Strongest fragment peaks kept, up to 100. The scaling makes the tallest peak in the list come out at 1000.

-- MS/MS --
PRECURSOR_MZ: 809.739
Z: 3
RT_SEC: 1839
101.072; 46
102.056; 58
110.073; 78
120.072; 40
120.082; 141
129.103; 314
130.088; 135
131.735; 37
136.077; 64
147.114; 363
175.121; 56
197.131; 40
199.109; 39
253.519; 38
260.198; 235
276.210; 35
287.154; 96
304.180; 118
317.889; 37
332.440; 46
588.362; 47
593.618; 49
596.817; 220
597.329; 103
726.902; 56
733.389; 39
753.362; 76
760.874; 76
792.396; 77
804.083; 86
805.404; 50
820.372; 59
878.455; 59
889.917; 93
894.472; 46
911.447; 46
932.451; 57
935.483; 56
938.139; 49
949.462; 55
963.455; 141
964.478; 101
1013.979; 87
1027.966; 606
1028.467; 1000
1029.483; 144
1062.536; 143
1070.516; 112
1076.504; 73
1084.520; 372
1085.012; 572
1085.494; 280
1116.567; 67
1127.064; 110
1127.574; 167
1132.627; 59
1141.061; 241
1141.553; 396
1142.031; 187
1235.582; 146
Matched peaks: imm(Q) 101.072 | imm(E) 102.056 | imm(F) 120.082 | y1-H2O 129.103 | y1-NH3 130.088 | y1 147.114 | y2 260.198 | b2-NH3 287.154 | b2 304.180 | y10++ 596.817 | b7 878.455 | b16++ 889.917 | b17++ 963.455 | y18++ 1013.979 | b18++ 1027.966 | b18++ isotope 1028.467 | y19++ 1062.536 | b19++ 1084.520 | b20++ 1141.061 | b20++ isotope 1141.553 | b11 1235.582
Ranked matches:
1. FRPWGFSGGQDGSRNEFEILK, probability 0.90
Modified residues: none
Chemical formula: C110H159N31O32
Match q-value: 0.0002
Taxon: Acididesulfobacillus acetoxydans
Precursor neutral mass: 2426.195 Da

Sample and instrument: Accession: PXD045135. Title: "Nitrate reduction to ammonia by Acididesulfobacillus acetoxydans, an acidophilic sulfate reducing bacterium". The sample comes from Acididesulfobacillus acetoxydans. Experimental condition: strain: DSM 29876; material: cells; medium: anoxic basal medium with glycerol and yeast extract; time: mid-exponential phase; treatment: nitrate as electron acceptor (20 mM nitrate). Digest: trypsin. MS instrument: Orbitrap Exploris 480 | fragmentation: HCD.